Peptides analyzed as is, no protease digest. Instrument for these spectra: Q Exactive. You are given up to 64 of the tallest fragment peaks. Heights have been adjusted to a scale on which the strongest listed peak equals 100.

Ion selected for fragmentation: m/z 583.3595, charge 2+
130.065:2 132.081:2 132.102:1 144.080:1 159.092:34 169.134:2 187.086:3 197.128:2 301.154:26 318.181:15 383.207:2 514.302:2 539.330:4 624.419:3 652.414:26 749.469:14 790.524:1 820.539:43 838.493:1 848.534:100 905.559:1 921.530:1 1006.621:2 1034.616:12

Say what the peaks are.
y1 +L at 132.102, y2 +W at 318.181, y4 +PV at 514.302, b5 at 539.330, b6 +L at 652.414, b7 +P at 749.469, b8 +V at 848.534, b9 +W at 1034.616, a6 at 624.419, a8 at 820.539, a9 at 1006.621, internal PV-CO at 169.134, internal PV at 197.128, internal PVW at 383.207, imm W at 159.092

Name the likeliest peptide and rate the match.
SPRVVLPVWL - high, 99%

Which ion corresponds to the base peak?
Ion b8 is the peak at m/z 848.534: the first 8 residues (SPRVVLPV), charge 1+.

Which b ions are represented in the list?
b5, b6, b7, b8 and b9.